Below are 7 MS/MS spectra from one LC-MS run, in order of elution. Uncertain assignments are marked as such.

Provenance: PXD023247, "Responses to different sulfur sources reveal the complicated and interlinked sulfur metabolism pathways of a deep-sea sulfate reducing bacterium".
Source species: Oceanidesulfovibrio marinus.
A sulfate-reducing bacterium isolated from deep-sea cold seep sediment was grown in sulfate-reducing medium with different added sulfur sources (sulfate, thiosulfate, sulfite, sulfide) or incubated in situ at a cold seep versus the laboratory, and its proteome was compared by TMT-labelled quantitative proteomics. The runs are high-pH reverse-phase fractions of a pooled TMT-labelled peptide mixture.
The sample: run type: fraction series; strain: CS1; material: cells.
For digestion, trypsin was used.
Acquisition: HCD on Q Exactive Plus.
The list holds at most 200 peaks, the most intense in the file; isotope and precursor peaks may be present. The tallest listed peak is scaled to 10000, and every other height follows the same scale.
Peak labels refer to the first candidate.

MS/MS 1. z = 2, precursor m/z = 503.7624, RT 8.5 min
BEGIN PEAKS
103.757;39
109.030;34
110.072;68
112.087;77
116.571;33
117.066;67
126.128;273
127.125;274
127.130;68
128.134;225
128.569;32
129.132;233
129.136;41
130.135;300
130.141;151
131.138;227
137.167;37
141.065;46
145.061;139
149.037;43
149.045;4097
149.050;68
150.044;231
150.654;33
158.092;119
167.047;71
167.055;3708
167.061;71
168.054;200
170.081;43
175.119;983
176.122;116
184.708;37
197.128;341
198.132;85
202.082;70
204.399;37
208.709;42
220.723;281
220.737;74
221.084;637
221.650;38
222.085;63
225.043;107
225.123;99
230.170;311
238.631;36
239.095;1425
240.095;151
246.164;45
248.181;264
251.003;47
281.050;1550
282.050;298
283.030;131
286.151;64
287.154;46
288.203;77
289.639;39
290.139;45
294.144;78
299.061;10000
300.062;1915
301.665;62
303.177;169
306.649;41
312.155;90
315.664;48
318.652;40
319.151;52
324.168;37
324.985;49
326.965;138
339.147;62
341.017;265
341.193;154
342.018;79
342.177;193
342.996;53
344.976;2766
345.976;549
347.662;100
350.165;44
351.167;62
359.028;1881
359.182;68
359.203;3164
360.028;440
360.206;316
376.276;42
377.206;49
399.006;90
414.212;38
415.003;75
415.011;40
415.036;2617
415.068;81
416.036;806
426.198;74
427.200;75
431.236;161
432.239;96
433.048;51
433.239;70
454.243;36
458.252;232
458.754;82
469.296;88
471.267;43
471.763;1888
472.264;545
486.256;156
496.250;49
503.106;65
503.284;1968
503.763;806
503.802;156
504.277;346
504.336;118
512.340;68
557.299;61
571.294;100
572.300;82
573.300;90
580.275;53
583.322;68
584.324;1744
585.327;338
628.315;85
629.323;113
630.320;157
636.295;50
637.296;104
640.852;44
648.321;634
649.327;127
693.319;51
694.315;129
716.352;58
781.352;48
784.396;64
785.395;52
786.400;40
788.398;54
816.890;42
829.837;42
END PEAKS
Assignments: 175.12 (y1), 359.20 (y3), 573.30 (y5), 630.32 (y6), 315.66 (y6 2+), 377.21 (b1), 648.32 (b4), 158.09 (y1-NH3), 341.19 (y3-H2O), 342.18 (y3-NH3), 469.30 (b3-CH4SO), 584.32 (b4-CH4SO), 471.76 (precursor-CH4SO 2+), 503.76 (precursor 2+), 112.09 (imm R-NH3), 230.17 (intact tag), 126.13 (reporter), 127.13 (reporter), 127.13 (reporter), 128.13 (reporter), 129.13 (reporter), 129.14 (reporter), 130.14 (reporter), 130.14 (reporter), 131.14 (reporter), 176.12 (y1 13C), 360.21 (y3 13C), 472.26 (precursor-CH4SO 2+ 13C), 585.33 (b4-CH4SO 13C), 649.33 (b4 13C)
Best match: [TMT6plex]-M[Oxidation]GVDPSR (45%); other (55%)

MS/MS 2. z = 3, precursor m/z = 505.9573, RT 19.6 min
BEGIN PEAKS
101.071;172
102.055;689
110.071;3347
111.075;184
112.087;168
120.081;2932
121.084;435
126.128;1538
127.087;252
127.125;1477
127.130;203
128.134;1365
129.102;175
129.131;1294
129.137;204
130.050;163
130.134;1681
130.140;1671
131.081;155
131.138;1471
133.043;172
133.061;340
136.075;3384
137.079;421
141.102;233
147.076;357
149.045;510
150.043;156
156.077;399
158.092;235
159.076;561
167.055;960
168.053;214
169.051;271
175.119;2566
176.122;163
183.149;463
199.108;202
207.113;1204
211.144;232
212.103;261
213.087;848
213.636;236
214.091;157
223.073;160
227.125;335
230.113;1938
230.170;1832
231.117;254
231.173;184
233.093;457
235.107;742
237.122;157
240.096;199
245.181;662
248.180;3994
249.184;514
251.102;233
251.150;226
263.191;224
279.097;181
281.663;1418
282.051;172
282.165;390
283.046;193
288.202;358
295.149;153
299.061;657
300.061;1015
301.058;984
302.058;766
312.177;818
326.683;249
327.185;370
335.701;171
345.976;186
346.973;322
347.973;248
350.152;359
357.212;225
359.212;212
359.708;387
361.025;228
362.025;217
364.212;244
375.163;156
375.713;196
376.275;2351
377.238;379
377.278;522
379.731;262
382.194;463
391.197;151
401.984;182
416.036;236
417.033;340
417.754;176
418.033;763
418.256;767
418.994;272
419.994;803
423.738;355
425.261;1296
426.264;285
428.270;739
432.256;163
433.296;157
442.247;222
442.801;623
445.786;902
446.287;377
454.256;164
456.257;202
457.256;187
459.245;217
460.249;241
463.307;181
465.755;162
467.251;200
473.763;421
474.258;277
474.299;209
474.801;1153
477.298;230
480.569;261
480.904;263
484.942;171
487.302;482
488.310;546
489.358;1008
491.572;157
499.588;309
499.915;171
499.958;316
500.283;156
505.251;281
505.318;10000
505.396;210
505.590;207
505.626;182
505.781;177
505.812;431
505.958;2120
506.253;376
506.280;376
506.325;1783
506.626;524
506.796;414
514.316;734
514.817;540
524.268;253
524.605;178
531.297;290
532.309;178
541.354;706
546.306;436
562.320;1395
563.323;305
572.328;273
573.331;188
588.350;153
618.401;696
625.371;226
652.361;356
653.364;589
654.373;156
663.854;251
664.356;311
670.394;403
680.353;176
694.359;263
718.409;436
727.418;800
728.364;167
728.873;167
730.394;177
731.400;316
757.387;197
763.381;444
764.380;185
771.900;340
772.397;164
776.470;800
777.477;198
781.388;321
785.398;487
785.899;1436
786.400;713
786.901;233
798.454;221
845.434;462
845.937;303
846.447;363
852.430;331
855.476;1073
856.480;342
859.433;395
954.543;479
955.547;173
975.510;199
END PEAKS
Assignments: 175.12 (y1), 312.18 (y2), 425.26 (y3), 562.32 (y4), 281.66 (y4 2+), 718.41 (y6), 359.71 (y6 2+), 423.74 (y8 2+), 975.51 (y9), 428.27 (b2), 541.35 (b3), 670.39 (b4), 727.42 (b5), 798.45 (b6), 855.48 (b7), 954.54 (b8), 546.31 (b9 2+), 158.09 (y1-NH3), 295.15 (y2-NH3), 499.96 (precursor-H2O 3+), 500.28 (precursor-NH3 3+), 505.96 (precursor 3+), 102.06 (imm E), 110.07 (imm H), 112.09 (imm R-NH3), 230.17 (intact tag), 126.13 (reporter), 127.13 (reporter), 127.13 (reporter), 128.13 (reporter), 129.13 (reporter), 129.14 (reporter), 130.13 (reporter), 130.14 (reporter), 131.14 (reporter), 111.08 (imm H 13C), 176.12 (y1 13C), 231.17 (intact tag 13C), 282.17 (y4 2+ 13C), 426.26 (y3 13C), 563.32 (y4 13C), 856.48 (b7 13C), 955.55 (b8 13C)
Best match: [TMT6plex]-PTIEGAGVHLHR (90%)
Residues whose order the peaks leave open: P1-T2

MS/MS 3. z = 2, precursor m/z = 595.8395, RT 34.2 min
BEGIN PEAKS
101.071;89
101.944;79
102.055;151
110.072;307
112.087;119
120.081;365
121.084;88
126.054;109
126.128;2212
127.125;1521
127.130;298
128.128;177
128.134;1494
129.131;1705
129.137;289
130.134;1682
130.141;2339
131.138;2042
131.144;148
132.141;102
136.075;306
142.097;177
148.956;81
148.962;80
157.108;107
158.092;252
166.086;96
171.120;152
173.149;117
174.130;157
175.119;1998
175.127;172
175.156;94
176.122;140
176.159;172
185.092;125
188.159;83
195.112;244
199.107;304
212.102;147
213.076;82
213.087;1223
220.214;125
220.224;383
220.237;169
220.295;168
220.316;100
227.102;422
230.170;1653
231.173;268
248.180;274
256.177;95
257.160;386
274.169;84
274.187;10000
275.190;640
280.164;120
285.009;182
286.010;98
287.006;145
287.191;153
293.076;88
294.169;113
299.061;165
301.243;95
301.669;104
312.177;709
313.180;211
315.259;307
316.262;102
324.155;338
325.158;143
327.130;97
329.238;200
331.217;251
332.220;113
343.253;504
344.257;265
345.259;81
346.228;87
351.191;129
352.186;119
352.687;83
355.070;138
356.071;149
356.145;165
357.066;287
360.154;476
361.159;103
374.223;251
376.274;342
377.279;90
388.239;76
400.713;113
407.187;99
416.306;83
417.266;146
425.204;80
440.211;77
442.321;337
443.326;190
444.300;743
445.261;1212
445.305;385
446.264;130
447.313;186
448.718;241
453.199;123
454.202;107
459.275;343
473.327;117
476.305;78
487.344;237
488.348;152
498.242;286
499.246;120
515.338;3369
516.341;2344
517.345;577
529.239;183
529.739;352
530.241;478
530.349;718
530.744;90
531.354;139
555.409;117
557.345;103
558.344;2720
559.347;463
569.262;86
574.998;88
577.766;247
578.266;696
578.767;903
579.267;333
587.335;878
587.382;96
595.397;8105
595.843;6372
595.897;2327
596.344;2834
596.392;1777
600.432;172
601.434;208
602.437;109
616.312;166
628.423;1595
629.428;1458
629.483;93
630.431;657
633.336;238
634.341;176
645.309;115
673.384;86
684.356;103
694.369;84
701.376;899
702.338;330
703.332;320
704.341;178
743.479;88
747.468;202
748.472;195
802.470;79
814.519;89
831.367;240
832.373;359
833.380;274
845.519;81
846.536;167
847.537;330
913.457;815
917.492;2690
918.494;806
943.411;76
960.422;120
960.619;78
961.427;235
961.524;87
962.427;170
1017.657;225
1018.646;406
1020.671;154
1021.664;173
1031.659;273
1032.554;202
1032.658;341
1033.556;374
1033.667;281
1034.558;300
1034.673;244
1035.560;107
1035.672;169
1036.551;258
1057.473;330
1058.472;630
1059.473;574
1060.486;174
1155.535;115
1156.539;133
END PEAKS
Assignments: 175.12 (y1), 274.19 (y2), 633.34 (y5), 287.19 (b1), 374.22 (b2), 445.26 (b3), 558.34 (b4), 802.47 (b6), 917.49 (b7), 157.11 (y1-H2O), 158.09 (y1-NH3), 256.18 (y2-H2O), 257.16 (y2-NH3), 616.31 (y5-NH3), 346.23 (a2), 417.27 (a3), 530.35 (a4), 595.84 (precursor 2+), 360.15 (internal-PFD), 112.09 (imm R-NH3), 120.08 (imm F), 230.17 (intact tag), 126.13 (reporter), 127.13 (reporter), 127.13 (reporter), 128.13 (reporter), 128.13 (reporter), 129.13 (reporter), 129.14 (reporter), 130.13 (reporter), 130.14 (reporter), 131.14 (reporter), 131.14 (reporter), 121.08 (imm F 13C), 132.14 (reporter 13C), 176.12 (y1 13C), 231.17 (intact tag 13C), 275.19 (y2 13C), 361.16 (internal-PFD 13C), 446.26 (b3 13C), 531.35 (a4 13C), 559.35 (b4 13C), 596.34 (precursor 2+ 13C), 634.34 (y5 13C), 918.49 (b7 13C)
Best match: [TMT6plex]-GSAIPFDVR (65%); other (35%)
Further peaks fit a co-eluting peptide: [TMT6plex]-TLAIPPEEGFGEHR [z=3] - 312.18 (y2), 444.30 (b2), 498.24 (y4), 515.34 (b3), 628.42 (b4), 645.31 (y5), 960.42 (y8), 1057.47 (y9)

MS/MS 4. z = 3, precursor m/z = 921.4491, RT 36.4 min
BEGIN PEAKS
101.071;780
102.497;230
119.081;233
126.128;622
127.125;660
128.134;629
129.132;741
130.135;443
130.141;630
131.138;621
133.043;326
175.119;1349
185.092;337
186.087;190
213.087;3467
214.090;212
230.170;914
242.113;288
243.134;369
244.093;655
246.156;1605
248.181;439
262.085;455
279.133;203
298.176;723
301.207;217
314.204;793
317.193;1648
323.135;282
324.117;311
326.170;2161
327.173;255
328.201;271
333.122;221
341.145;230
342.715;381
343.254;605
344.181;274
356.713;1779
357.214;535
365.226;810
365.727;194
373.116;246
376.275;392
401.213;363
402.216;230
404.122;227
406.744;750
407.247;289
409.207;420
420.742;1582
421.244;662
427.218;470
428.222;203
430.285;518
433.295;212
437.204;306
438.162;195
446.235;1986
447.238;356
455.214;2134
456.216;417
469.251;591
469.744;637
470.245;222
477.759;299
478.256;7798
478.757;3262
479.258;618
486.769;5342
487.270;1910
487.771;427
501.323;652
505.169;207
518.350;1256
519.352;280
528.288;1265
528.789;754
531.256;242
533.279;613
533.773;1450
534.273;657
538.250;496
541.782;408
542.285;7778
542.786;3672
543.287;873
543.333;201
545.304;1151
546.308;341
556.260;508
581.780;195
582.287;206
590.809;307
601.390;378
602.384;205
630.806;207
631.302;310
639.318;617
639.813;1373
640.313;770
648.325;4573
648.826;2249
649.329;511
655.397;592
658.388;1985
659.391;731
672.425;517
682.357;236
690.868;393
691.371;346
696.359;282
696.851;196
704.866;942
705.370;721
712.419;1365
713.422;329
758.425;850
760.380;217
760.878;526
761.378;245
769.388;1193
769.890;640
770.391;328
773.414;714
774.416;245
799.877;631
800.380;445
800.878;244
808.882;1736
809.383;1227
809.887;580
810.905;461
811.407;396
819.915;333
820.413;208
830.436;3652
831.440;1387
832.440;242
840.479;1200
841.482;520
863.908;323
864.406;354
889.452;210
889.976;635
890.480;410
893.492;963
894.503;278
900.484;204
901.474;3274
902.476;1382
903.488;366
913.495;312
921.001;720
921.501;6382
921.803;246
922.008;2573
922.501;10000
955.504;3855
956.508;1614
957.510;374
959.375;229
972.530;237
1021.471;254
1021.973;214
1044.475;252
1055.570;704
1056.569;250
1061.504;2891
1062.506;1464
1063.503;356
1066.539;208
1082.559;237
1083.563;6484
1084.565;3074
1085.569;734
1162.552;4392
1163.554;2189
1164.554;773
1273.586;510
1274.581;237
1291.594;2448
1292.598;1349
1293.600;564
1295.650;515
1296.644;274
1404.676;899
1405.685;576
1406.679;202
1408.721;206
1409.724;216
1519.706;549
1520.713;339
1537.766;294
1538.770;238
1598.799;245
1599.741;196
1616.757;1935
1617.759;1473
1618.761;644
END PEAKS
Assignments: nothing assigned
Best match: unknown

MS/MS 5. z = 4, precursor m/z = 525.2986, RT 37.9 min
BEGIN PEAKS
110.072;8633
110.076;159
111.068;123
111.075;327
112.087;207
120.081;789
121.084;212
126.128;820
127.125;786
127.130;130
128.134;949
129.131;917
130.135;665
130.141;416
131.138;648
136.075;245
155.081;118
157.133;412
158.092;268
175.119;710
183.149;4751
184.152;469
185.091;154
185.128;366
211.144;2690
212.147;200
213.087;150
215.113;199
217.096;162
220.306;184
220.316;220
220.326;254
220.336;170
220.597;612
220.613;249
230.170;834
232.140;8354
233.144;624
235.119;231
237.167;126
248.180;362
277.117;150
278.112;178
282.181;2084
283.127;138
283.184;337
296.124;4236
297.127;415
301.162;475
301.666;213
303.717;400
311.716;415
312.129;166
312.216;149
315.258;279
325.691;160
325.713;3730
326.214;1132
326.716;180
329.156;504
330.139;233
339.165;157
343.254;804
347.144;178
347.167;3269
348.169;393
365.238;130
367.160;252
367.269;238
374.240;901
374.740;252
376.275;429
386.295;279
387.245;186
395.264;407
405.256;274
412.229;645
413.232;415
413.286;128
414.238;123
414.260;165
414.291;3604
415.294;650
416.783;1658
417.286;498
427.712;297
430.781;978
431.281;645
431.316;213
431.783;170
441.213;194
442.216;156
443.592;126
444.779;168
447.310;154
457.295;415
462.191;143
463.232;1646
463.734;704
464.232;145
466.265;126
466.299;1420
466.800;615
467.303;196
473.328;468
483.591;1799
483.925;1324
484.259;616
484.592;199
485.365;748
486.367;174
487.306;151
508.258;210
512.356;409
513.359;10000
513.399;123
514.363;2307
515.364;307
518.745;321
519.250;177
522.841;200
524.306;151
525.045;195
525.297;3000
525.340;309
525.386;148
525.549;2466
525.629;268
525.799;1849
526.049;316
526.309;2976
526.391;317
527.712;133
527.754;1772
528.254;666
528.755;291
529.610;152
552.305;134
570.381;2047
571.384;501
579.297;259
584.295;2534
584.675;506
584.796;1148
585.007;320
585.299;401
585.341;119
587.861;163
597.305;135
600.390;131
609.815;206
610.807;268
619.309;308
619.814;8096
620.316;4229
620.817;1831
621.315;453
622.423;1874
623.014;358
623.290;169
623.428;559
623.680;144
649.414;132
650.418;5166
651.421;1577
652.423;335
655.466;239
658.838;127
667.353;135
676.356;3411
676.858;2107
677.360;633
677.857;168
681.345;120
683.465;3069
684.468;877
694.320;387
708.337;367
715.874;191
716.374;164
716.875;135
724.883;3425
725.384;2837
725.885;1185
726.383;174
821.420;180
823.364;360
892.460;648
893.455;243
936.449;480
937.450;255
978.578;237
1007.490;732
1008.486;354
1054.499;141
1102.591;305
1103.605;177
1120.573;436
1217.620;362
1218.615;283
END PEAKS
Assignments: nothing assigned
Best match: none found

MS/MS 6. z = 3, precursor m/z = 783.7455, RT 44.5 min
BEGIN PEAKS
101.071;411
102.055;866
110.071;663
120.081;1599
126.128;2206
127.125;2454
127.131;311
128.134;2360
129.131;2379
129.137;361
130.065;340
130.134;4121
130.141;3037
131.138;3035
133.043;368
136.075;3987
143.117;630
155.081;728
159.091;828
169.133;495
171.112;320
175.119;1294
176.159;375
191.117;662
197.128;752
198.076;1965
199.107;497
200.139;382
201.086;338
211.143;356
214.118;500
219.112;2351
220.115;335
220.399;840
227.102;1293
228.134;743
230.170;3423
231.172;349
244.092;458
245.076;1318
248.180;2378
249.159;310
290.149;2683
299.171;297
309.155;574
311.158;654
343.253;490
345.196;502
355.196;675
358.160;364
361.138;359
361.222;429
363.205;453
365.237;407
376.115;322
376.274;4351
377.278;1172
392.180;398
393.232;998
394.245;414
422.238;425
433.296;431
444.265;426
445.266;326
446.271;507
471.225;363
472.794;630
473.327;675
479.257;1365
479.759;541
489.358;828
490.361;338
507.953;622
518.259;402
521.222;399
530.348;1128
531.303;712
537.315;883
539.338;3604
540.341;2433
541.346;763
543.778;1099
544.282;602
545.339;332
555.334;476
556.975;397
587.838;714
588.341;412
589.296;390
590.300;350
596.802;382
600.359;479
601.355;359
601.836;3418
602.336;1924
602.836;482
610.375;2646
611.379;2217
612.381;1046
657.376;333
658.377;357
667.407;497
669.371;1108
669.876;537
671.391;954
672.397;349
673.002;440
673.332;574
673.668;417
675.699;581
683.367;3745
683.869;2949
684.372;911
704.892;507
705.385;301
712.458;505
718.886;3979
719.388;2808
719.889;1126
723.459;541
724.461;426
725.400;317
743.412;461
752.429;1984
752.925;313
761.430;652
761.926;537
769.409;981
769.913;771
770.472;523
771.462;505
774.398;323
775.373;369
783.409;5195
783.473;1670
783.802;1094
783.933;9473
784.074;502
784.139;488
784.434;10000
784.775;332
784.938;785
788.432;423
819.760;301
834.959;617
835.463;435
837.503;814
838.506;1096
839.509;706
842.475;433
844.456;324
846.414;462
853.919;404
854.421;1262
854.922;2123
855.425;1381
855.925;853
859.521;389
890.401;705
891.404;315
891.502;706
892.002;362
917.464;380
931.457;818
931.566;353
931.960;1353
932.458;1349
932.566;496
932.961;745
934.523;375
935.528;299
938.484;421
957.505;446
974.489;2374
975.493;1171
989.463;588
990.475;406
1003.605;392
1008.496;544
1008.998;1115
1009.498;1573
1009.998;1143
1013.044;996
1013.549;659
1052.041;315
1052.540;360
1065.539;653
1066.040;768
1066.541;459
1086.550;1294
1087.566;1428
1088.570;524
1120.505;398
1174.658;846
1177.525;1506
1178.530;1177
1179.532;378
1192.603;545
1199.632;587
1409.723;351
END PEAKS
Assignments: nothing assigned
Best match: none found

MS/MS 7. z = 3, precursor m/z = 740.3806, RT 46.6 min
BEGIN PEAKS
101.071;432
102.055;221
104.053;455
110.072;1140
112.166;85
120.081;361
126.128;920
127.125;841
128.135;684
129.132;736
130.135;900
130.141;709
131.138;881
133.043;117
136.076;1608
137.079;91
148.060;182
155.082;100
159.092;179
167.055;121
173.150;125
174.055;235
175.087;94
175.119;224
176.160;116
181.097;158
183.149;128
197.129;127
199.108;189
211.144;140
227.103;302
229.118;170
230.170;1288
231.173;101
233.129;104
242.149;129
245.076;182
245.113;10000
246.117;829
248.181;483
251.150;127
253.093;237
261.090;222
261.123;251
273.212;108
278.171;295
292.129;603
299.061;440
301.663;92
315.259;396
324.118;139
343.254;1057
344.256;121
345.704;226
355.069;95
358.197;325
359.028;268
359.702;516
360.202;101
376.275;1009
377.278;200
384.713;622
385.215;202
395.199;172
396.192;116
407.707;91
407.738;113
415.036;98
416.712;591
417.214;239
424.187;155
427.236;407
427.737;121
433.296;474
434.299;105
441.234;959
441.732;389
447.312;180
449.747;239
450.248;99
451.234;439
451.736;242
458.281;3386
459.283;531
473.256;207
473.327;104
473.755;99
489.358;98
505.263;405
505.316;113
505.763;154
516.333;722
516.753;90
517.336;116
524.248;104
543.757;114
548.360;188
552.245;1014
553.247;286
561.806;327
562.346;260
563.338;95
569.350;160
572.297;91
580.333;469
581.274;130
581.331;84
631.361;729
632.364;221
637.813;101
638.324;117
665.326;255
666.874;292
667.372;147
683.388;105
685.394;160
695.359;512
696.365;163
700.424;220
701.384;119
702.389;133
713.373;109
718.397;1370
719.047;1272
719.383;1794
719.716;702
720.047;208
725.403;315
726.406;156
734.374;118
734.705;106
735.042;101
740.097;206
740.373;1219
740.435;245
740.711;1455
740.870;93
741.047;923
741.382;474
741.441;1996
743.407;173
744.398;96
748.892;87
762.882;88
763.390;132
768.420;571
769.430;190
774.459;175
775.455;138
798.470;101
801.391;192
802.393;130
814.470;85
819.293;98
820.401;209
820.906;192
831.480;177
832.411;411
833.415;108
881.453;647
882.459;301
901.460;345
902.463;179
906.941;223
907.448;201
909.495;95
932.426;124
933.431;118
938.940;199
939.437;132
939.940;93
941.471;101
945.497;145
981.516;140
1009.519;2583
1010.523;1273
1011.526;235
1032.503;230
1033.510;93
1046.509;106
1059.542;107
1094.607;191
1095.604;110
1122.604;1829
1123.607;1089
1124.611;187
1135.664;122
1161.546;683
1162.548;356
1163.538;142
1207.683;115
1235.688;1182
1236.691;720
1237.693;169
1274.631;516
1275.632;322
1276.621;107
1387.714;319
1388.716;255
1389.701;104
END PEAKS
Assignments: nothing assigned
Best match: no confident match